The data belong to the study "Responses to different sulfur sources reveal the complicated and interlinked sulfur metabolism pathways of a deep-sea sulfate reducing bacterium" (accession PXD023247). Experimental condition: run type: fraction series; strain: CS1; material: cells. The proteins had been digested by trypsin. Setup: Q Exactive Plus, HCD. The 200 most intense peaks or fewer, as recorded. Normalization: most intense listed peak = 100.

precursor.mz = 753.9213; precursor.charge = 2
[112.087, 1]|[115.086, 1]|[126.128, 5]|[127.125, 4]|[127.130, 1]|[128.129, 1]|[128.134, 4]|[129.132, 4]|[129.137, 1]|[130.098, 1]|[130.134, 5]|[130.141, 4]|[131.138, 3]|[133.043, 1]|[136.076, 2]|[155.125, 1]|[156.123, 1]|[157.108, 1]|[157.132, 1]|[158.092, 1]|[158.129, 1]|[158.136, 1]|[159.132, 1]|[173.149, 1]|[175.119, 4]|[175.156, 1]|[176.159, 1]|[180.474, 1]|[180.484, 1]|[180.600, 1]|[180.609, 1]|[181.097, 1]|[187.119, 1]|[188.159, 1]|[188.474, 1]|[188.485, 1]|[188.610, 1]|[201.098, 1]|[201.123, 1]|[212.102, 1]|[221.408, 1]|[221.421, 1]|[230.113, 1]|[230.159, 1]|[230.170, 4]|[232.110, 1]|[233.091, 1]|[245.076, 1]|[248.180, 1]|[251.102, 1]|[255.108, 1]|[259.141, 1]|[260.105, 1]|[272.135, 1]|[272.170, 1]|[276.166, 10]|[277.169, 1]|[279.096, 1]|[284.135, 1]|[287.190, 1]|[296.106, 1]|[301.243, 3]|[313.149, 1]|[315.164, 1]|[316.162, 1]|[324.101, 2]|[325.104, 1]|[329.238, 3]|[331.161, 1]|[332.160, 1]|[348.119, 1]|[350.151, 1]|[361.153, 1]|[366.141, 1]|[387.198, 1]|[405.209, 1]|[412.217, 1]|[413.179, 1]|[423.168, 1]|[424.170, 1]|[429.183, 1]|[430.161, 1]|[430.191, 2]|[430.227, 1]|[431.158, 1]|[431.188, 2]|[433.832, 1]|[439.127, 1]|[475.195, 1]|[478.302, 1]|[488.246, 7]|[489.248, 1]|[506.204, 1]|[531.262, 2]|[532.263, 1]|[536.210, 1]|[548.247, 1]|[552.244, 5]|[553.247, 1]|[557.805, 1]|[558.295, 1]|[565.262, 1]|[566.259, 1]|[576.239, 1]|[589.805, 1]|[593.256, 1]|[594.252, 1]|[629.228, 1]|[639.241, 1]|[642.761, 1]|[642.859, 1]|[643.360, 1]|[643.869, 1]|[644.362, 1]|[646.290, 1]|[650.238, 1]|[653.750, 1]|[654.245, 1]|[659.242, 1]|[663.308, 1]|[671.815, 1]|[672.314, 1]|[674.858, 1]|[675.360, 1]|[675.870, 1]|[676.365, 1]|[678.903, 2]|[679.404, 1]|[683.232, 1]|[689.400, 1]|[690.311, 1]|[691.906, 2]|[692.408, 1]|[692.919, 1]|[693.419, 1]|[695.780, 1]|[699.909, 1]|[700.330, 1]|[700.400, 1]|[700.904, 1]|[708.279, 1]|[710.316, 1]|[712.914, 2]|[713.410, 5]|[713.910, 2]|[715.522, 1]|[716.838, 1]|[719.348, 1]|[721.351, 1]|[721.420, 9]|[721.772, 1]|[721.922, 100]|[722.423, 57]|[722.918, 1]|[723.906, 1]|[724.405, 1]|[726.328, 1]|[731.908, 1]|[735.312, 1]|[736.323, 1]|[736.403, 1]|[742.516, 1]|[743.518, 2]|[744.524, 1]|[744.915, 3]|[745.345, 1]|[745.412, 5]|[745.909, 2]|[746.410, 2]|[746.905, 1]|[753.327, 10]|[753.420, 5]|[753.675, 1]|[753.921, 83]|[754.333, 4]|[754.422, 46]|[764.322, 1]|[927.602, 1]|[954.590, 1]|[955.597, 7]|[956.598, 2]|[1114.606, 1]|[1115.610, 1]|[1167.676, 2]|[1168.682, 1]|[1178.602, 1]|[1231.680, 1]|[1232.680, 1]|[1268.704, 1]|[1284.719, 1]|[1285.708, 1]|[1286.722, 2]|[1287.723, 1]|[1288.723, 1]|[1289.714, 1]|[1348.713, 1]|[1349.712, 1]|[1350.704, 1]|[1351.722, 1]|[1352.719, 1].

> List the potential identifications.
[TMT6plex]-VGK[TMT6plex]PDM[Oxidation]ETR, very strong

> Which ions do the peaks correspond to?
Imm-R-NH3 = 112.09; reporter = 126.13; reporter = 127.13; reporter = 127.13; reporter = 128.13; reporter = 128.13; reporter = 129.13; reporter = 129.14; reporter = 130.13; reporter = 130.14; reporter = 131.14; y1-H2O = 157.11; y1-NH3 = 158.09; y1 = 175.12; whole tag = 230.17; y2-NH3 = 259.14; y2 = 276.17; y2 13C = 277.17; a1 = 301.24; b1 = 329.24; y3-H2O = 387.20; y3 = 405.21; b5 2+ = 478.30; y4-CH4SO = 488.25; y4-CH4SO 13C = 489.25; y4 = 552.24; y4 13C = 553.25; y8-CH4SO 2+ = 557.81; y8 2+ = 589.81; y6-CH4SO = 700.33; a3 = 715.52; parent-CH4SO 2+ = 721.92; parent-CH4SO 2+ 13C = 722.42; parent-CH4SO 2+ 13C2 = 722.92; b3 = 743.52; b3 13C = 744.52; parent-H2O 2+ = 744.92; parent-NH3 2+ = 745.41; parent-NH3 2+ 13C = 745.91; parent-NH3 2+ 13C2 = 746.41; parent-NH3 2+ 13C3 = 746.91; parent 2+ = 753.92; parent 2+ 13C = 754.42; y6 = 764.32; a5 = 927.60; b5 = 955.60; b5 13C = 956.60; y8-CH4SO = 1114.61; y8-CH4SO 13C = 1115.61; b7-CH4SO = 1167.68; b7-CH4SO 13C = 1168.68; y8 = 1178.60; b7 = 1231.68; b7 13C = 1232.68

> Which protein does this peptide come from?
Elongation factor P (efp, A0A6P1ZJR4), residues 60 to 68.

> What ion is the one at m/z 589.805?
m/z 589.805 represents y8 2+, namely the last 8 residues (GKPDMETR), charge 2+.

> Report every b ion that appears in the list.
b1, b3, b5 and b7.

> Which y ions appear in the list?
y1, y2, y3, y4, y6 and y8.